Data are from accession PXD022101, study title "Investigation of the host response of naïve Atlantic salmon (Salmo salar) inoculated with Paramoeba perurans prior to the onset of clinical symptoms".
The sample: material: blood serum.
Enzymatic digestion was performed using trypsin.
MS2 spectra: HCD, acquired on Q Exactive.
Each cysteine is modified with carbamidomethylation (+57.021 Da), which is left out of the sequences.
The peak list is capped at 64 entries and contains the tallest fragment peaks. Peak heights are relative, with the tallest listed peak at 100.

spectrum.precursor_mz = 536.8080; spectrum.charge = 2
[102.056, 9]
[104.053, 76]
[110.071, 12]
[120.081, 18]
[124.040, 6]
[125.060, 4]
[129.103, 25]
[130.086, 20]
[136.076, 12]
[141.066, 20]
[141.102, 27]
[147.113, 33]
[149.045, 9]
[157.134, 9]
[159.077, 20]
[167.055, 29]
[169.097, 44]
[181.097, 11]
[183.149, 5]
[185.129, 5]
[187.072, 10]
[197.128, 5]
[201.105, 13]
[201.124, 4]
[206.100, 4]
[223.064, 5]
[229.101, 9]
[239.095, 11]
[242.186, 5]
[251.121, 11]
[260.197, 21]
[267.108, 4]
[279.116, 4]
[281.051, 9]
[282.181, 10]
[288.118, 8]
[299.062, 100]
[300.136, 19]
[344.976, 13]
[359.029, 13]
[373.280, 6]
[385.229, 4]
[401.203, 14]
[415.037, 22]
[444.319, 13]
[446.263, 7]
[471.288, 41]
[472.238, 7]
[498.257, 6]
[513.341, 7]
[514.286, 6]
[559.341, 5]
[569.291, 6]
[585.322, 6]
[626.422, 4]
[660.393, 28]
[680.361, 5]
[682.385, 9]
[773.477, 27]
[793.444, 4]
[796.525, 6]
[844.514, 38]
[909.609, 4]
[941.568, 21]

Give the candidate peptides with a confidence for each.
MPAITDALLK
Certainty: secure, 99%

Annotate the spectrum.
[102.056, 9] n/a
[104.053, 76] imm M
[110.071, 12] n/a
[120.081, 18] n/a
[124.040, 6] n/a
[125.060, 4] n/a
[129.103, 25] y1-H2O+
[130.086, 20] y1-NH3+
[136.076, 12] n/a
[141.066, 20] n/a
[141.102, 27] n/a
[147.113, 33] y1+
[149.045, 9] n/a
[157.134, 9] n/a
[159.077, 20] n/a
[167.055, 29] n/a
[169.097, 44] n/a
[181.097, 11] n/a
[183.149, 5] n/a
[185.129, 5] n/a
[187.072, 10] n/a
[197.128, 5] n/a
[201.105, 13] a2+
[201.124, 4] n/a
[206.100, 4] n/a
[223.064, 5] n/a
[229.101, 9] b2+
[239.095, 11] n/a
[242.186, 5] y2-H2O+
[251.121, 11] n/a
[260.197, 21] y2+
[267.108, 4] n/a
[279.116, 4] n/a
[281.051, 9] n/a
[282.181, 10] internal-PAI
[288.118, 8] internal-TDA
[299.062, 100] n/a
[300.136, 19] b3+
[344.976, 13] n/a
[359.029, 13] n/a
[373.280, 6] y3+
[385.229, 4] n/a
[401.203, 14] internal-AITD
[415.037, 22] n/a
[444.319, 13] y4+
[446.263, 7] n/a
[471.288, 41] y9++
[472.238, 7] n/a
[498.257, 6] internal-PAITD
[513.341, 7] n/a
[514.286, 6] n/a
[559.341, 5] y5+
[569.291, 6] internal-PAITDA
[585.322, 6] n/a
[626.422, 4] n/a
[660.393, 28] y6+
[680.361, 5] n/a
[682.385, 9] n/a
[773.477, 27] y7+
[793.444, 4] n/a
[796.525, 6] n/a
[844.514, 38] y8+
[909.609, 4] n/a
[941.568, 21] y9+
Another precursor seems to contribute: GEMDEHLGILGPVIK [z=3] - b2+ 187.07, y5+ 513.34, y6+ 626.42, y8+ 796.53, y9+ 909.61